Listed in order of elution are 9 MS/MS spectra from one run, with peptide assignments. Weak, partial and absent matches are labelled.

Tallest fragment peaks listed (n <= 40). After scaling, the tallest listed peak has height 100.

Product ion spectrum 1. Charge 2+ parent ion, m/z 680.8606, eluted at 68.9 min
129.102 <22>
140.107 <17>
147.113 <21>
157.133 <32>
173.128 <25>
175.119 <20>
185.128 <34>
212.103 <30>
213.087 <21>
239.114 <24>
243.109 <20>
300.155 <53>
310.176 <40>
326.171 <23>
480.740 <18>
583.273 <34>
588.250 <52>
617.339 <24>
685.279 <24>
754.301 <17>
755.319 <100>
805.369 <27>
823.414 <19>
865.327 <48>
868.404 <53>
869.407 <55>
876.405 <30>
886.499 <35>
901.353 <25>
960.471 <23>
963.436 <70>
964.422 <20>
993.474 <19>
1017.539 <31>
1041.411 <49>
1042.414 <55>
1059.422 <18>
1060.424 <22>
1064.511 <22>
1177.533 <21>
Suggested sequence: ETIMNQEK(prop)LAK (prob. 40%) / anything else (prob. 60%)
Peak identities: 147.113 y1+, 886.499 y7+, 1017.539 y8+, 129.102 y1-H2O+, 213.087 b2-H2O+, 326.171 b3-H2O+

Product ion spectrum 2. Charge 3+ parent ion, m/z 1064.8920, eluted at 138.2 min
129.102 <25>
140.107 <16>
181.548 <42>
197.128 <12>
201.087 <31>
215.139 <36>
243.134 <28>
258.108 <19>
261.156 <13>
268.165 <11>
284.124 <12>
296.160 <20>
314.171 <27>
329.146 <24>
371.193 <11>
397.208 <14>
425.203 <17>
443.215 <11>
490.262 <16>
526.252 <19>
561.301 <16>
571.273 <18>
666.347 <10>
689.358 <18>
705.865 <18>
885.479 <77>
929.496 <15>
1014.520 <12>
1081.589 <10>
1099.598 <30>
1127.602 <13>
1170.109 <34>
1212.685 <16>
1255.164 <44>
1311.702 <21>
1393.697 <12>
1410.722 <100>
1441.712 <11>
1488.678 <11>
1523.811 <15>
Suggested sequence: ELAEQLGLSTGEKEK(prop)LPGELEPVQATQNK (prob. 45%) / ELAEQLGLSTGEK(prop)EKLPGELEPVQATQNK (prob. 40%) / anything else (prob. 15%)
Peak identities, assuming the first: 261.156 y2+, 490.262 y4+, 561.301 y5+, 689.358 y6+, 885.479 y8+, 1014.520 y9+, 1127.602 y10+, 1410.722 y13+, 705.865 y13++, 1523.811 y14+, 1170.109 y21++, 1255.164 y23++, 1311.702 y24++, 243.134 b2+, 314.171 b3+, 443.215 b4+, 571.273 b5+, 129.102 y1-H2O+, 1393.697 y13-NH3+, 296.160 b3-H2O+, 425.203 b4-H2O+, 666.347 b6-H2O+, 215.139 a2+, 197.128 int PV, 201.087 int AE, 258.108 int EQ, 268.165 int LPG, 284.124 int PGE, 329.146 int AEQ, 371.193 int EQL, 397.208 int LPGE, 526.252 int PGELE

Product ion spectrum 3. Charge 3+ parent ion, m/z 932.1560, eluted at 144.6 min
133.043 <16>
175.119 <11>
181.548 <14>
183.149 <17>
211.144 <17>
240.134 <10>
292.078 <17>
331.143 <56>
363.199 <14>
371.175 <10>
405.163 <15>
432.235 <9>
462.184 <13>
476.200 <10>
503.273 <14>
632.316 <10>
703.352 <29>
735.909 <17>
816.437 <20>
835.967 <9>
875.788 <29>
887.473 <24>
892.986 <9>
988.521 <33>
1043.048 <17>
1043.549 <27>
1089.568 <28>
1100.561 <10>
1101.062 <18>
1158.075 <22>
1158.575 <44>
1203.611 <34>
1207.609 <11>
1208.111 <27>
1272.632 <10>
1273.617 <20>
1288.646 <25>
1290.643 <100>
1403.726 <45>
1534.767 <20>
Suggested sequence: GLPLVDDGGWNTVPISK(cam)GSRPIDTSR (prob. 35%) / anything else (prob. 65%)
Peak identities: 175.119 y1+, 363.199 y3+, 988.521 y9+, 735.909 y13++, 835.967 y15++, 892.986 y16++, 1043.048 y19++, 1100.561 y20++, 1158.075 y21++, 1207.609 y22++, 1208.111 b23-NH3++, 1043.549 y19++ isotope, 1101.062 y20++ isotope, 1158.575 y21++ isotope

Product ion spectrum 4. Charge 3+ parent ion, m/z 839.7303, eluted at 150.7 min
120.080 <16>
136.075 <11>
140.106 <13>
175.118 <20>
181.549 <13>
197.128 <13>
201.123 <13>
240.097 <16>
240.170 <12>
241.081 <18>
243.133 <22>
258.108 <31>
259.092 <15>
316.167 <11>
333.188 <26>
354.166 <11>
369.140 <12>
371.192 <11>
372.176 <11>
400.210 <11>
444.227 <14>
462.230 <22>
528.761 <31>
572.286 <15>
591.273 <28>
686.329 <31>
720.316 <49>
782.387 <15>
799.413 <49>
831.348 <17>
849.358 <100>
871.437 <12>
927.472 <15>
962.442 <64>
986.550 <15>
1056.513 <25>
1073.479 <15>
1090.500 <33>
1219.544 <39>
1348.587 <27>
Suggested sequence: (prop)-KMQQNIQELEEQLEEEESAR (prob. 55%) / K(prop)MQQNIQELEEQLEEEESAR (prob. 35%)
Peak identities, assuming the first: 175.118 y1+, 333.188 y3+, 462.230 y4+, 591.273 y5+, 720.316 y6+, 849.358 y7+, 962.442 y8+, 1090.500 y9+, 1219.544 y10+, 1348.587 y11+, 316.167 b2+, 444.227 b3+, 572.286 b4+, 686.329 b5+, 799.413 b6+, 400.210 b6++, 927.472 b7+, 1056.513 b8+, 528.761 b8++, 831.348 y7-H2O+, 1073.479 y9-NH3+, 782.387 b6-NH3+, 240.097 int QE-H2O, 241.081 int EE-H2O, 243.133 int EL, 258.108 int QE, 259.092 int EE, 354.166 int ELE-H2O, 371.192 int IQE, 372.176 int ELE

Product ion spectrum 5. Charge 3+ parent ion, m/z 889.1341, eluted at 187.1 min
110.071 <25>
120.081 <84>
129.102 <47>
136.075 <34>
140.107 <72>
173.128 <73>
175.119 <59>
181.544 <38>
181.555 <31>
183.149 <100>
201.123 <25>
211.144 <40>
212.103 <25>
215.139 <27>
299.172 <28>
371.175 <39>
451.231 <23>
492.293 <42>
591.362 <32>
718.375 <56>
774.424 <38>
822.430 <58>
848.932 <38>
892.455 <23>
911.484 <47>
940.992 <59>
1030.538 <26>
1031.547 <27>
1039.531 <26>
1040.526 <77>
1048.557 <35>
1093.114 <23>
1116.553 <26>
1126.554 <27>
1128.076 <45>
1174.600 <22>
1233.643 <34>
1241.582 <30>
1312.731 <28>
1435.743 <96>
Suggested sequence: SIPIC(cam)TLK(prop)NFPNAIEHTLQWAR (prob. 40%) / anything else (prob. 60%)
Peak identities: 175.119 y1+, 774.424 y6+, 911.484 y7+, 1040.526 y8+, 1435.743 y12+, 718.375 y12++, 848.932 y14++, 940.992 y15++, 1128.076 y18++, 822.430 y20+++, 201.123 b2+, 173.128 a2+, 183.149 int IP-CO, 211.144 int IP, 212.103 int PN, 215.139 int TL, 299.172 int K(prop)N, 371.175 int PIC(cam), 451.231 int AIEH, 110.071 imm. H, 120.081 imm. F

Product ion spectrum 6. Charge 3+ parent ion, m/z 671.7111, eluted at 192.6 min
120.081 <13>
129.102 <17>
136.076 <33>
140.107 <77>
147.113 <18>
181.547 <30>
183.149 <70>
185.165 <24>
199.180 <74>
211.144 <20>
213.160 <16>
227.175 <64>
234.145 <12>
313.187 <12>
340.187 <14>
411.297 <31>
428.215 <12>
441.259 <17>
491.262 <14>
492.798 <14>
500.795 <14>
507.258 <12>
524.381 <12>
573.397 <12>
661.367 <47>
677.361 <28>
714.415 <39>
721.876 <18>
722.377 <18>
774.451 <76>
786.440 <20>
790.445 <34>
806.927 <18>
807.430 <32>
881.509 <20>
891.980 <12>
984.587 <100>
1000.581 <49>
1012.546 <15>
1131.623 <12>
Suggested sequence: LLLNNGAK(cm)M(ox)PILGLGTWK (prob. 35%) / anything else (prob. 65%)
Peak identities: 147.113 y1+, 491.262 y4+, 661.367 y6+, 774.451 y7+, 984.587 y9+, 492.798 y9++, 1131.623 y10+, 227.175 b2+, 790.445 b15++, 129.102 y1-H2O+, 199.180 a2+

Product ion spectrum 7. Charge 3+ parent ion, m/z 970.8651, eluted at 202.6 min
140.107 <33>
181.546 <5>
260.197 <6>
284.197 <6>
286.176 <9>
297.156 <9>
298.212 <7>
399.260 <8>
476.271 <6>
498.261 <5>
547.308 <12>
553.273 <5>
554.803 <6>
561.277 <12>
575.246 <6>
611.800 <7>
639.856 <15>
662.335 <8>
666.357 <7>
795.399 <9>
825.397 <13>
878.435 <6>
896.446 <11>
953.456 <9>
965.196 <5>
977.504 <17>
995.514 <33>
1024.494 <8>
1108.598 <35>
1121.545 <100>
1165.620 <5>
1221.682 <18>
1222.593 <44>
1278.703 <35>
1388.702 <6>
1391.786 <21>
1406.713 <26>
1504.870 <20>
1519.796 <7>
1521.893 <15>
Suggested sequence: SALSGHLETVILGLLK(prop)TPAQYDASELK (prob. 90%)
Peak identities: 260.197 y2+, 476.271 y4+, 547.308 y5+, 662.335 y6+, 825.397 y7+, 953.456 y8+, 1024.494 y9+, 1121.545 y10+, 561.277 y10++, 1222.593 y11+, 611.800 y11++, 1406.713 y12+, 1519.796 y13+, 553.273 b6+, 666.357 b7+, 795.399 b8+, 896.446 b9+, 995.514 b10+, 498.261 b10++, 1108.598 b11+, 554.803 b11++, 1221.682 b12+, 1278.703 b13+, 639.856 b13++, 1391.786 b14+, 1504.870 b15+, 1388.702 y12-H2O+, 878.435 b9-H2O+, 977.504 b10-H2O+, 965.196 precursor-NH3+++, 284.197 int ILG, 286.176 int K(prop)T, 297.156 int PAQ, 298.212 int LK(prop), 399.260 int LK(prop)T, 575.246 int PAQYD

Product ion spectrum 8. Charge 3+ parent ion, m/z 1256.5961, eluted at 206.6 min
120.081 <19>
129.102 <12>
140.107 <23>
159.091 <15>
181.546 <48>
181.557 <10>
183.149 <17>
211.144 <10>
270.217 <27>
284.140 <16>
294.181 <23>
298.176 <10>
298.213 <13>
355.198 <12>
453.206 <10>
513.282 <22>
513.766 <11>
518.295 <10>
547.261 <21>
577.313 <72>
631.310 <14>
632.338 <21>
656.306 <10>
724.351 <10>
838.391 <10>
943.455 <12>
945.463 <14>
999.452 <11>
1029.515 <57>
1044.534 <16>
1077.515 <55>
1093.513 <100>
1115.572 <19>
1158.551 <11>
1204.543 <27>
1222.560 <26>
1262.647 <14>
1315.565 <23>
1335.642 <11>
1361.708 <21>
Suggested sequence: K(prop)IGYNPDTVAFVPISGWNGDNMLEPSANM(ox)PWFK (prob. 35%) / anything else (prob. 65%)
Peak identities: 294.181 y2+, 577.313 y4+, 724.351 y5+, 838.391 y6+, 1093.513 y9+, 547.261 y9++, 1222.560 y10+, 1335.642 y11+, 298.213 b2+, 518.295 b4+, 632.338 b5+, 945.463 b8+, 1044.534 b9+, 1115.572 b10+, 1262.647 b11+, 1361.708 b12+, 129.102 y1-H2O+, 1029.515 y9-CH4SO+, 1158.551 y10-CH4SO+, 1204.543 y10-H2O+, 513.766 b9-H2O++, 270.217 a2+, 183.149 int PI-CO, 211.144 int PI, 284.140 int PW, 298.176 int PIS, 355.198 int PISG, 631.310 int PDTVAF, 120.081 imm. F, 159.091 imm. W

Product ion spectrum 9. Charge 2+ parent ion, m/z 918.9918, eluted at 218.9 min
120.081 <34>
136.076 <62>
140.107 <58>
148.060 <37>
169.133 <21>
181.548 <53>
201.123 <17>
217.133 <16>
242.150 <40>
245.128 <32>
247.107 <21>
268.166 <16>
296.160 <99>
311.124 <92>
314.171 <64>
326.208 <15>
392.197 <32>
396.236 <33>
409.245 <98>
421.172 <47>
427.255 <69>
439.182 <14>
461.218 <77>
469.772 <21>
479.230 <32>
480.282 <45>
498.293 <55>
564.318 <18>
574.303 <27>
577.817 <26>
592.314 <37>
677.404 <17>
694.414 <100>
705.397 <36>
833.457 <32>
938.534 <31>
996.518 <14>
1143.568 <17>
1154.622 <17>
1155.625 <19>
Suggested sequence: EK(prop)LAPVPFFSLLQYE (prob. 90%)
Peak identities: 148.060 y1+, 311.124 y2+, 439.182 y3+, 1143.568 y9+, 314.171 b2+, 427.255 b3+, 498.293 b4+, 694.414 b6+, 396.236 b7++, 938.534 b8+, 469.772 b8++, 421.172 y3-H2O+, 296.160 b2-H2O+, 409.245 b3-H2O+, 480.282 b4-H2O+, 1154.622 b10-H2O+, 577.817 b10-H2O++, 201.123 int SL, 217.133 int PF-CO, 242.150 int LQ, 245.128 int PF, 268.166 int APV, 392.197 int PFF, 479.230 int PFFS, 592.314 int PFFSL, 705.397 int PFFSLL, 120.081 imm. F, 136.076 imm. Y, 1155.625 b10-H2O+ isotope

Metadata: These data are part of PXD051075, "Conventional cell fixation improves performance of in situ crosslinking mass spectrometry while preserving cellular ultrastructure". The study's record names Escherichia coli and Homo sapiens. Sample details: strain: A549; material: cells; treatment: no fixation; dose: 1 mM labeling reagent; time: 30 min labeling; medium: Ham's F-12K with 10% FBS. Protein digestion was performed with trypsin. Recorded with HCD fragmentation (instrument: Orbitrap Eclipse).